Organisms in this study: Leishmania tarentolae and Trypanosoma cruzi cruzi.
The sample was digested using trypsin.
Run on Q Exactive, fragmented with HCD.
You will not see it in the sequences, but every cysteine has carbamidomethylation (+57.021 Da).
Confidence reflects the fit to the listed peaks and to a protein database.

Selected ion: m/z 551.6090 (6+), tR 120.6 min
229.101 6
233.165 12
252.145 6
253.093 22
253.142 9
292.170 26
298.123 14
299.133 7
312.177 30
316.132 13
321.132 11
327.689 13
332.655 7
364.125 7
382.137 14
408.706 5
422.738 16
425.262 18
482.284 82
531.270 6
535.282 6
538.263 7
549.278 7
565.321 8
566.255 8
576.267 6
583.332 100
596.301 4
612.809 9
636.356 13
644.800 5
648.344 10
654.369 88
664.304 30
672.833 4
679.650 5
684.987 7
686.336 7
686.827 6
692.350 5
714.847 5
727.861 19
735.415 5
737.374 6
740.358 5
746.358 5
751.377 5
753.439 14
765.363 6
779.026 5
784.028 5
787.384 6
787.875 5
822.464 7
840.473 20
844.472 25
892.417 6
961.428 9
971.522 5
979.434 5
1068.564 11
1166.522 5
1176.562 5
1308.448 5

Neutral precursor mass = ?
3303.610 Da, obtained as 6 × (m/z − 1.00728).

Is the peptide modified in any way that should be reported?
No.

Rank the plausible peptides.
ALEDHPLREYFTTPSNLHDPMSVATGLHR (secure)

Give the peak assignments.
  229.101 PM internal
  253.093 DH internal
  292.170 y5^2
  298.123 PMS-H2O internal
  299.133 PSN internal
  312.177 y2
  316.132 PMS internal
  327.689 y6^2
  364.125 EDH-H2O internal
  382.137 EDH internal
  425.262 y3
  482.284 y4
  531.270 b9^2
  538.263 a5
  549.278 PSNLH internal
  565.321 y5-H2O
  566.255 b5
  583.332 y5
  612.809 b10^2
  636.356 y6-H2O
  654.369 y6
  664.304 PSNLHD internal
  686.336 b11^2
  727.861 b12-H2O^2
  735.415 y7-H2O
  746.358 b19^3
  753.439 y7
  787.384 b13^2
  822.464 y8-H2O
  840.473 y8
  971.522 y9
  1068.564 y10

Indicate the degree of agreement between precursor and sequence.
From the calculated m/z, 551.6089, an error of +0.3 ppm follows.

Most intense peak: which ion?
m/z 583.332, ion y5, the last 5 residues (TGLHR), charge 1+.

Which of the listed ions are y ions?
y2, y3, y4, y5, y6, y7, y8, y9 and y10.

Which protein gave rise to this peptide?
Translation initiation factor IF-2, chloroplastic (LtaPh_2211900, A0A640KHR1, Leishmania tarentolae), residues 200 to 228.